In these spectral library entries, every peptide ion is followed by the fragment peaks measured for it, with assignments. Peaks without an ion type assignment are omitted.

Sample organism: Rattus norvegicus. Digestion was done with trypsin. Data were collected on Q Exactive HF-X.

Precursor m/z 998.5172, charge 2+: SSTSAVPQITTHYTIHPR
226.12 14 int(PQ)
258.11 7 b3-18
272.17 14 y2
339.20 8 int(PQI)
345.14 6 b4-18
406.19 4 a5
409.23 11 y3
416.18 31 b5-18
434.19 15 b5
515.25 6 b6-18
533.26 5 b6
619.83 3 y10(2+)
623.36 7 y5
732.39 40 y12(2+)
781.92 4 y13(2+)
786.42 8 y6
923.49 8 y7
1024.53 8 y8
1125.58 19 y9
1238.66 7 y10
1366.73 4 y11
1446.75 7 y12-17
1463.77 100 y12
1562.83 4 y13
How sure: 0.99